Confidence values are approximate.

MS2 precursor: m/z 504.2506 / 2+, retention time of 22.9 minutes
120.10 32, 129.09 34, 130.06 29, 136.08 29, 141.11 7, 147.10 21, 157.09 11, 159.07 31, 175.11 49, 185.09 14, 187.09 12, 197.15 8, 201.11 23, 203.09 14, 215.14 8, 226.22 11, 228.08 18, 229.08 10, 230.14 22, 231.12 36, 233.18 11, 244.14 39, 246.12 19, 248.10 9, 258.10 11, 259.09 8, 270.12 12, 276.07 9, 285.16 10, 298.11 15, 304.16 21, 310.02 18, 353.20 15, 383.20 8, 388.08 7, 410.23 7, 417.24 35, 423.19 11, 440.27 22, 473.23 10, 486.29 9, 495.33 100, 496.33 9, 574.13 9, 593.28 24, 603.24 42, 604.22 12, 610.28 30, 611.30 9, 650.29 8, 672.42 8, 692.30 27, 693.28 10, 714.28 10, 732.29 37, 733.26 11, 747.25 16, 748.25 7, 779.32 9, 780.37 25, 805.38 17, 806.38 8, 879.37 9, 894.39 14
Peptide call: QFEWLER, probability 99%
Calculated monoisotopic mass: 1006.4872 Da | Precursor mass error: -0.6 ppm | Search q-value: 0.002 | From protein: Purple acid phosphatase (Dmel\CG1637, Q9VZ58) | Position in protein: 267-273 | Protein's organism: Drosophila melanogaster | Stretches of unproven order: none
Identified fragments: imm F = 120.10 | y1-H2O = 157.09 | imm W = 159.07 | y1 = 175.11 | a2 = 248.10 | b2-H2O = 258.10 | b2 = 276.07 | y2 = 304.16 | b3-NH3 = 388.08 | y3 = 417.24 | y6²⁺ = 440.27 | parent-H2O²⁺ = 495.33 | y4 = 603.24 | y4 13C = 604.22 | y5 = 732.29 | y5 13C = 733.26 | y6 = 879.37

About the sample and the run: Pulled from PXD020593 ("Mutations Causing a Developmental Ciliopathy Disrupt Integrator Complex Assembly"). Species listed for the study: Drosophila melanogaster and Homo sapiens. Proteins were digested with trypsin. The data come from Orbitrap Fusion. Fragment tolerance: 0.5 m/z.